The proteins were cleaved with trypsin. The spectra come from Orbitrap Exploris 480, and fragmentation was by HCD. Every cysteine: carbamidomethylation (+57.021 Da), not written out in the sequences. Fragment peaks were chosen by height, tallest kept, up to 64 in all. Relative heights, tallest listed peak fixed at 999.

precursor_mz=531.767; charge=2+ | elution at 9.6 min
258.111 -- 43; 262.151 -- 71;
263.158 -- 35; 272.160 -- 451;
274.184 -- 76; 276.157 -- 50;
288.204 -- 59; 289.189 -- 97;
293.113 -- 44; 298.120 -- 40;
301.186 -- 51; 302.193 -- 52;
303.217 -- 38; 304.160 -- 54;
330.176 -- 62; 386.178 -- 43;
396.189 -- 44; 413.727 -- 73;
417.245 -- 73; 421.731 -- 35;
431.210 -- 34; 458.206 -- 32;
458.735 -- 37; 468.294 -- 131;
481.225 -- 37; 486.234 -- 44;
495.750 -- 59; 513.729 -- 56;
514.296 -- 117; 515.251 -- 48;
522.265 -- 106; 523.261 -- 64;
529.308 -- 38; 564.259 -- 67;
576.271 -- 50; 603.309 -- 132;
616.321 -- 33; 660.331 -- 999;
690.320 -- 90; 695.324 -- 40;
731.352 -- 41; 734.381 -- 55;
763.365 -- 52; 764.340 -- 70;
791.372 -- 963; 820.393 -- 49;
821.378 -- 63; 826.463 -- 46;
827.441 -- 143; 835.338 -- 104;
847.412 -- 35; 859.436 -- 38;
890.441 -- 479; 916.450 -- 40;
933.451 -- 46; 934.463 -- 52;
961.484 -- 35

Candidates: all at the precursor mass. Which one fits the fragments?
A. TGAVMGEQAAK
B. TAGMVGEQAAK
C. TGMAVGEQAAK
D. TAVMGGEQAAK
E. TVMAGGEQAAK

D, which is TAVMGGEQAAK. Matched b and y ions: 4 for A, 5 for B, 4 for C, 9 for D and 5 for E.

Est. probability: 99%
Marked peaks:
m/z 289.19: y(3)
m/z 417.25: y(4)
m/z 603.31: y(6)
m/z 660.33: y(7)
m/z 791.37: y(8)
m/z 396.19: y(8)²⁺
m/z 890.44: y(9)
m/z 961.48: y(10)
m/z 272.16: b(3)
m/z 523.26: precursor-NH3²⁺
m/z 258.11: internal EQ